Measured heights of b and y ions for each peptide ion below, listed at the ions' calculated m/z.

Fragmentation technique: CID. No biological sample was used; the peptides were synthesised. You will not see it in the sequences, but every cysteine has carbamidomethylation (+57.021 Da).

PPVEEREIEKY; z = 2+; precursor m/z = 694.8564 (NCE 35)
294.181,20 <b3>
310.176,80 <y2>
419.227,10 <y6++>
423.224,60 <b4>
439.219,30 <y3>
475.751,20 <b8++>
540.272,130 <b9++>
548.269,20 <y8++>
552.266,60 <b5>
597.804,30 <y9++>
604.320,999 <b10++>
646.330,380 <y10++>
681.345,10 <y5>
708.367,20 <b6>
837.446,100 <y6>
950.494,90 <b8>
966.489,60 <y7>
1079.537,170 <b9>
1095.532,50 <y8>
1194.600,50 <y9>
1291.653,50 <y10>

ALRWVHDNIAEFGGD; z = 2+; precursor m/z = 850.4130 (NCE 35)
341.230,34 <b3>
395.156,112 <y4>
439.735,22 <b7++>
496.757,79 <b8++>
524.199,34 <y5>
527.309,56 <b4>
537.728,45 <y10++>
553.299,168 <b9++>
587.262,79 <y11++>
588.817,258 <b10++>
595.236,101 <y6>
626.377,236 <b5>
653.339,584 <b11++>
680.302,67 <y12++>
708.320,56 <y7>
726.873,707 <b12++>
755.383,370 <b13++>
758.352,22 <y13++>
763.436,236 <b6>
783.894,999 <b14++>
814.894,180 <y14++>
822.363,573 <y8>
878.463,247 <b7>
937.390,79 <y9>
992.506,79 <b8>
1074.449,225 <y10>
1105.590,303 <b9>
1173.517,45 <y11>
1176.627,157 <b10>
1305.670,258 <b11>
1359.596,34 <y12>
1452.738,34 <b12>

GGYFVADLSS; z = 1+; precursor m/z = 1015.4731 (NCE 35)
524.250,50 <b5>
591.298,30 <y6>
595.287,70 <b6>
710.314,100 <b7>
738.367,20 <y7>
823.398,999 <b8>
901.430,10 <y8>
910.430,919 <b9>
958.452,20 <y9>

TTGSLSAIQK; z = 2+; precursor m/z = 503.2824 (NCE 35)
147.113,20 <y1>
203.103,280 <b2>
260.124,20 <b3>
275.171,70 <y2>
330.208,10 <y6++>
347.156,60 <b4>
388.255,50 <y3>
402.235,40 <y8++>
452.759,80 <y9++>
459.293,120 <y4>
460.240,130 <b5>
546.325,350 <y5>
547.272,110 <b6>
618.309,20 <b7>
659.409,170 <y6>
731.393,50 <b8>
746.441,90 <y7>
803.462,999 <y8>
859.452,80 <b9>
904.510,20 <y9>

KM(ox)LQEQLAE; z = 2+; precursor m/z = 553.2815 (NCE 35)
219.098,350 <y2>
276.138,20 <b2>
332.182,100 <y3>
387.694,20 <b6++>
389.222,100 <b3>
444.236,330 <b7++>
460.240,120 <y4>
479.755,999 <b8++>
517.280,230 <b4>
589.283,120 <y5>
646.323,180 <b5>
717.341,70 <y6>
774.381,290 <b6>
830.425,400 <y7>
887.466,769 <b7>
958.503,559 <b8>

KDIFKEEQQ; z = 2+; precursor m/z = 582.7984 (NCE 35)
244.129,270 <b2>
275.135,79 <y2>
357.213,254 <b3>
381.213,32 <b6++>
404.178,48 <y3>
404.695,32 <y6++>
445.735,48 <b7++>
461.237,32 <y7++>
504.282,380 <b4>
509.764,476 <b8++>
518.751,285 <y8++>
533.220,254 <y4>
632.377,428 <b5>
661.315,412 <y5>
761.419,174 <b6>
808.384,634 <y6>
890.462,349 <b7>
921.468,602 <y7>
1018.520,904 <b8>
1036.495,999 <y8>

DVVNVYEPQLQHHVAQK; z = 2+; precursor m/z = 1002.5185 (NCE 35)
314.171,10 <b3>
346.208,30 <y3>
428.214,50 <b4>
445.277,30 <y4>
527.282,100 <b5>
544.802,10 <y9++>
582.336,60 <y5>
593.328,50 <y10++>
657.849,20 <y11++>
690.346,30 <b6>
719.395,90 <y6>
739.381,60 <y12++>
780.384,10 <b13++>
788.915,60 <y13++>
819.388,120 <b7>
829.918,40 <b14++>
845.937,110 <y14++>
847.453,50 <y7>
865.436,50 <b15++>
895.471,270 <y15++>
916.441,10 <b8>
929.466,240 <b16++>
945.005,130 <y16++>
960.537,60 <y8>
1157.584,30 <b10>
1185.649,999 <y10>
1285.642,20 <b11>
1314.691,230 <y11>
1422.701,60 <b12>
1477.755,400 <y12>
1559.760,50 <b13>
1576.823,30 <y13>
1658.828,110 <b14>
1690.866,30 <y14>
1729.866,50 <b15>

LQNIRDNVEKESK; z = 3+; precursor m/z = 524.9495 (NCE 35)
234.145,110 <y2>
242.150,90 <b2>
356.193,20 <b3>
363.187,10 <y3>
417.222,70 <y7++>
427.728,20 <b7++>
469.277,20 <b4>
477.262,20 <b8++>
491.282,40 <y4>
552.786,30 <y9++>
605.831,20 <b10++>
609.328,80 <y10++>
620.325,70 <y5>
666.349,999 <y11++>
670.352,470 <b11++>
713.868,60 <b12++>
730.379,190 <y12++>
740.405,40 <b6>
854.448,10 <b7>
953.516,10 <b8>
1082.559,20 <b9>